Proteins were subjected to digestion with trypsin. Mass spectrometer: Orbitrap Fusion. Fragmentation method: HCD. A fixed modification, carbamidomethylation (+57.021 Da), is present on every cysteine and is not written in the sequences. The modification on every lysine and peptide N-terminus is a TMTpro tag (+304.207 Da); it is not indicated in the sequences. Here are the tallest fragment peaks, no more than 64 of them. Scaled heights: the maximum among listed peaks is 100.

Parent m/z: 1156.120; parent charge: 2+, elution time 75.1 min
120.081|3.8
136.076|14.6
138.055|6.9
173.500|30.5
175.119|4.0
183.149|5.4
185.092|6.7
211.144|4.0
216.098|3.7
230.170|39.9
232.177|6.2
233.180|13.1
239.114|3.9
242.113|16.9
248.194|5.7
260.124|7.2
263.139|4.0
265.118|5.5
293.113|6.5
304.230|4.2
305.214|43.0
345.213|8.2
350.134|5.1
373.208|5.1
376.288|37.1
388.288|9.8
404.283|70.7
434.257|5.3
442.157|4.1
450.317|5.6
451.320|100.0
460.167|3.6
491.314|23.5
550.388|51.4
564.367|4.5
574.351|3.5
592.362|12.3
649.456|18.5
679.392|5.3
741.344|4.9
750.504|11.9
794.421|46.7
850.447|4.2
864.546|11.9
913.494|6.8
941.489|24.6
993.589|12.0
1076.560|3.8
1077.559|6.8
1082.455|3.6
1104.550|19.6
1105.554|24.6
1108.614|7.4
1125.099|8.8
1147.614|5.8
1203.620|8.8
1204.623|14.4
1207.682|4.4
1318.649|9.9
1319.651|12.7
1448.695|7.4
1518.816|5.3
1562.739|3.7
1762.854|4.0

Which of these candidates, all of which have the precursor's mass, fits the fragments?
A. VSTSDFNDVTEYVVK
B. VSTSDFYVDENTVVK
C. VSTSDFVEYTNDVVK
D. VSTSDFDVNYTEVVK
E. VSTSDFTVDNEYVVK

VSTSDFYVDENTVVK, choice B. Ion matches (b and y): 9 for A, 17 for B, 9 for C, 9 for D and 9 for E.

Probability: 99%
Assignments: imm F at 120.08; imm Y at 136.08; NT internal at 216.10; YV internal at 263.14; whole tag at 305.21; SDF internal at 350.13; a1 at 376.29; b1 at 404.28; y1 at 451.32; DENT internal at 460.17; b2 at 491.31; y2 at 550.39; a3 at 564.37; b3-H2O at 574.35; b3 at 592.36; y3 at 649.46; b4 at 679.39; y4 at 750.50; b5 at 794.42; y5 at 864.55; a6 at 913.49; b6 at 941.49; y6 at 993.59; a7 at 1076.56; b7 at 1104.55; b7 iso1 at 1105.55; y7 at 1108.61; p-NH3²⁺ at 1147.61; b8 at 1203.62; y8 at 1207.68; b9 at 1318.65; b9 iso1 at 1319.65